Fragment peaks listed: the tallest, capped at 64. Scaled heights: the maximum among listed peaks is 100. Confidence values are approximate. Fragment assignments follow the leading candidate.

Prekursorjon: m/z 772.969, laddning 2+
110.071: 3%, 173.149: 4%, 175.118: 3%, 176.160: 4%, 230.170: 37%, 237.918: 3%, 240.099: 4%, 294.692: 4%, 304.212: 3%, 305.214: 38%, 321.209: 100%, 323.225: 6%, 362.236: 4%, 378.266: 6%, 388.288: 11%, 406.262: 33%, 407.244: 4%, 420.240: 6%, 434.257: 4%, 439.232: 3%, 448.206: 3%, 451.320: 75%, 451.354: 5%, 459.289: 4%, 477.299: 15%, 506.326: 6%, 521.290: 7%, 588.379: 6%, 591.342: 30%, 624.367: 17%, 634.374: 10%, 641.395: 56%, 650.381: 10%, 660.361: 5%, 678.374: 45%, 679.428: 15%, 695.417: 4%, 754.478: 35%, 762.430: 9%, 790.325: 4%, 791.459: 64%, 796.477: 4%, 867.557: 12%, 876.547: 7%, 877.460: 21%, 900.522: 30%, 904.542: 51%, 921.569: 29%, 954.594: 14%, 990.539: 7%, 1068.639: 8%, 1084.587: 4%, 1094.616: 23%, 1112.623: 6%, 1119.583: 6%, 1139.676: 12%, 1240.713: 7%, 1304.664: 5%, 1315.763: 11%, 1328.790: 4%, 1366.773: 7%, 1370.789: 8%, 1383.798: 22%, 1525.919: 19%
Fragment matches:
mz,ion
451.320,y1
641.395,y2
754.478,y3
867.557,y4
954.594,y5
1068.639,y6
1139.676,y7
406.262,b1
477.299,b2
591.342,b3
678.374,b4
791.459,b5
904.542,b6
1094.616,b7
624.367,y2-17
459.289,b2-18
660.361,b4-18
378.266,a1
650.381,a4
876.547,a6
305.214,tag ion
Top candidate: [TMTpro]-TANSLLW[Trp->Kynurenin]K[TMTpro], 0.90
Molecular formula: C58[13C]14H119N13[15N]4O19 | Explained intensity: 55% | Species: Mus musculus | Neutral mass: 1543.923 Da | Order not fixed by the main ion series: none

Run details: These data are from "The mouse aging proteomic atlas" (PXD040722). Sample source (organism): Mus musculus. The sample: strain: C57BL/6J; genotype: wild type; mixed in run: ages 6, 15, 24 and 30 months. Proteins were proteolysed with trypsin. Data acquired on Orbitrap Fusion Lumos.